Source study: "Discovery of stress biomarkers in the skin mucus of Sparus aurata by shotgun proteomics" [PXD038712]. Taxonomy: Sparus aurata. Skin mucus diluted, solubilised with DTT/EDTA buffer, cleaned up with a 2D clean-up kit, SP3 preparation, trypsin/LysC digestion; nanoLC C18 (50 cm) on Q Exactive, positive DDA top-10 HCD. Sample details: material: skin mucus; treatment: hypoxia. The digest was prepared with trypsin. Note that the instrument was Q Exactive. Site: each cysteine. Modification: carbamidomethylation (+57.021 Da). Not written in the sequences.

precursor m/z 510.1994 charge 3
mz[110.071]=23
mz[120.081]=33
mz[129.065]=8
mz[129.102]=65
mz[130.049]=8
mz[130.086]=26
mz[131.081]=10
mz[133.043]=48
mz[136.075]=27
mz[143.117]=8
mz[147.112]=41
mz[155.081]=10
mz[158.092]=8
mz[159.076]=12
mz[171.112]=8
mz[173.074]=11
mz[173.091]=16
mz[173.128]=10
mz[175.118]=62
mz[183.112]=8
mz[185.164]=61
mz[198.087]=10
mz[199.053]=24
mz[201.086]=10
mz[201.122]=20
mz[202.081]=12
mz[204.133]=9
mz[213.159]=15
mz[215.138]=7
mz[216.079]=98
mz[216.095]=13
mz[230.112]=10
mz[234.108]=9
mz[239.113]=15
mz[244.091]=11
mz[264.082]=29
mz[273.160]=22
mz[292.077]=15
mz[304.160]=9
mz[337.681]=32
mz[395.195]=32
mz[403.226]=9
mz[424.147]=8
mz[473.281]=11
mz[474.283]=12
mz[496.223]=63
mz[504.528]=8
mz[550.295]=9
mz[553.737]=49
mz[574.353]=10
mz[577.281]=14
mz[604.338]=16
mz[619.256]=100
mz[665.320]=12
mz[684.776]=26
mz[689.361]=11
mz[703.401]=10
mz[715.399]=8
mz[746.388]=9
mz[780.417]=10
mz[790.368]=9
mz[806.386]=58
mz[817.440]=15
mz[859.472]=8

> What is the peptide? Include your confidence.
CMMDSDDEVRDR
Estimated probability: 99%

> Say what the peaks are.
133.043 → a1
158.092 → y1-NH3
175.118 → y1
264.082 → a2
273.160 → y4^2
292.077 → b2
337.681 → y5^2
395.195 → y6^2
496.223 → y8^2
553.737 → y9^2
619.256 → y10^2
684.776 → y11^2

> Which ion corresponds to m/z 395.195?
At m/z 395.195 the ion is y6^2, which denotes the last 6 residues (DEVRDR), charge 2+.

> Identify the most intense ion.
Identity of m/z 619.256: y10^2 - the last 10 residues (MDSDDEVRDR), charge 2+.

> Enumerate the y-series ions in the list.
y1, y4, y5, y6, y8, y9, y10 and y11.